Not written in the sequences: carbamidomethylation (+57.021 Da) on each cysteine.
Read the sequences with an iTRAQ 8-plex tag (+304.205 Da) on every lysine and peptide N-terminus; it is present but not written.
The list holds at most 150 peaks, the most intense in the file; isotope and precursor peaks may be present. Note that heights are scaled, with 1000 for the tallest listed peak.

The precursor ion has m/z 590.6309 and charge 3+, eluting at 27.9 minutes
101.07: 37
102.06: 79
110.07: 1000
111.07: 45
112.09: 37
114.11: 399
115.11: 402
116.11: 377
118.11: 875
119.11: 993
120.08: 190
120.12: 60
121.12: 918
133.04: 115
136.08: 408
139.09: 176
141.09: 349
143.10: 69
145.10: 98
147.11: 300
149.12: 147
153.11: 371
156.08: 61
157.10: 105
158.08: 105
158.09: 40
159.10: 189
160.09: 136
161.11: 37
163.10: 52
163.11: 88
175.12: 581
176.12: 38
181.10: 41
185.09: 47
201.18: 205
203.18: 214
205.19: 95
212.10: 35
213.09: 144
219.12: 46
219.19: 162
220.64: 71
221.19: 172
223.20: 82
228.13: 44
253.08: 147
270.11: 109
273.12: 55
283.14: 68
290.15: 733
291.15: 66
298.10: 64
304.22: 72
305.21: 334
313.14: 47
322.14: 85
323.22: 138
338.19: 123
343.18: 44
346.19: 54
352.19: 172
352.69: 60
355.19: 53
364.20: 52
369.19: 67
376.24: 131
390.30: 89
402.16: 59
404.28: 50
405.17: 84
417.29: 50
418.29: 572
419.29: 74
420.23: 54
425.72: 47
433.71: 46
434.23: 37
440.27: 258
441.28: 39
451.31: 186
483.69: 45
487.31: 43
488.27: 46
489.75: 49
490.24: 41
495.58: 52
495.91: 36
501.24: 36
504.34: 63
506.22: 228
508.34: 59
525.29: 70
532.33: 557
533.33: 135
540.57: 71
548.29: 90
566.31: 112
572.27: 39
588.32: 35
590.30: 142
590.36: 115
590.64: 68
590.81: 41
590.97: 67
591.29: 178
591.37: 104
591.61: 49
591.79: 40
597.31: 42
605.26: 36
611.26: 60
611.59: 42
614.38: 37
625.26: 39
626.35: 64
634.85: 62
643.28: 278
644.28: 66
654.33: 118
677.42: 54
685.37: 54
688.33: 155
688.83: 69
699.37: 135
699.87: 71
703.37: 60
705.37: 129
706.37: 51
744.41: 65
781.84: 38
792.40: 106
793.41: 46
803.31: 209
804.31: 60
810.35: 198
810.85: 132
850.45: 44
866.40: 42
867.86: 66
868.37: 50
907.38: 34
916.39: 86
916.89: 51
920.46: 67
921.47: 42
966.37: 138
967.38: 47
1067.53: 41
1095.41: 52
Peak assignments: 175.12 (y1); 705.37 (y7); 792.40 (y8); 920.46 (y9); 1067.53 (y10); 566.31 (b3); 703.37 (b4); 352.19 (b4++); 850.45 (b5); 425.72 (b5++); 489.75 (b6++); 158.09 (y1-NH3); 490.24 (y5-NH3); 688.33 (y7-NH3); 548.29 (b3-H2O); 343.18 (b4-H2O++); 101.07 (immonium Q); 110.07 (immonium H); 112.09 (immonium R-NH3); 114.11 (reporter); 115.11 (reporter); 116.11 (reporter); 118.11 (reporter); 119.11 (reporter); 120.12 (reporter); 121.12 (reporter); 111.07 (immonium H isotope); 176.12 (y1 isotope); 352.69 (b4++ isotope); 706.37 (y7 isotope); 793.41 (y8 isotope)
Proposed sequence: SSSHFQSPTFGAGR, probability 0.90
Elemental formula: C70[13C]7H116N23[15N]O24 | Monoisotopic mass: 1768.8800 Da | Bond coverage: 6 of 13 | Protein's organism: Penaeus vannamei | Observed mass: 1768.871 Da | Order taken from the database: S1-S3, P8-G13

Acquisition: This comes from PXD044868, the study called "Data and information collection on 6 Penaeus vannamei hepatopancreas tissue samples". organism=Penaeus vannamei. Sample conditions: material: hepatopancreas; treatment: white spot syndrome virus infection; time: 12 h post infection. Protease: trypsin. Acquisition instrument: Q Exactive HF.